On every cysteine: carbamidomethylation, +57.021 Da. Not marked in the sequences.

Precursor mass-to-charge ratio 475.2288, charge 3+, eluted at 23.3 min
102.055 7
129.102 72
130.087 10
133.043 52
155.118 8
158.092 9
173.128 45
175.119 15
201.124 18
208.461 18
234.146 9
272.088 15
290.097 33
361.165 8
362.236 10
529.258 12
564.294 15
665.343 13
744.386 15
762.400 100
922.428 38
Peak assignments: 234.146 -> y2 +SK, 362.236 -> y3 +K, 564.294 -> y5 +SD, 665.343 -> y6 +T, 762.400 -> y7 +P, 922.428 -> y8 +C, 201.124 -> b2 +LS, 129.102 -> y1-18, 130.087 -> y1-17, 744.386 -> y7-18, 173.128 -> a2, 272.088 -> int SSD-18, 290.097 -> int SSD, 529.258 -> int PTSDK, 133.043 -> immonium C(cam)
Peptide call: LSSDVCPTSDKSK [99%]
Formula: C57H98N16O24S | Mass error: -1.0 ppm | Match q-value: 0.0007 | Protein match: Cation-independent mannose-6-phosphate receptor (IGF2R, P11717) | Neutral mass: 1422.665 Da | Residues whose order the peaks leave open: L1-S2, S3-V5, S9-D10, S12-K13

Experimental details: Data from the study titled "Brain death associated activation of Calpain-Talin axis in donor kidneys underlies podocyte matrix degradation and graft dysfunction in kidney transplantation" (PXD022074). The sample derives from Homo sapiens. Sample conditions: run type: fraction series; material: kidney cortex biopsy, pooled; fraction: gel slice 03. Proteolysis was carried out with trypsin. The spectra were recorded on Q Exactive HF.